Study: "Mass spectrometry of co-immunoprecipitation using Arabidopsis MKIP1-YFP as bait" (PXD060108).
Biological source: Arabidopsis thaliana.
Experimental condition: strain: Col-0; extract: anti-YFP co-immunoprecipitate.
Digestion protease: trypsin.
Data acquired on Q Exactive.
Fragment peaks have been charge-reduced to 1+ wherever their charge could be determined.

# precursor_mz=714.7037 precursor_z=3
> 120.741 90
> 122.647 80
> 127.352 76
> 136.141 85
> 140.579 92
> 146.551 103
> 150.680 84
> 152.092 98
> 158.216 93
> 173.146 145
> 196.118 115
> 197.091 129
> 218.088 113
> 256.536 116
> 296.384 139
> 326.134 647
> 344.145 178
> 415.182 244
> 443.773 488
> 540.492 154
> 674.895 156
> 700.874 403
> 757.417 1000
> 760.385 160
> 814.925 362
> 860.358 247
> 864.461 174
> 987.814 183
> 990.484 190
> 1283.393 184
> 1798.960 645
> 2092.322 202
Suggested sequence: (ac)-ATEAVDLPIHEHPLFPSAR
Conf.: fairly high, 90%
Modified residues: acetylation on the N-terminus
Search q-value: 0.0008
Observed mass: 2141.089 Da
Order taken from the database: A1-E3, P8-R19
Peak assignments: y12²⁺ 700.87 | y13²⁺ 757.42 | y14²⁺ 814.93 | y15²⁺ 864.46 | y16 1798.96 | b3 344.15 | b4 415.18 | b2-H2O 197.09 | b3-H2O 326.13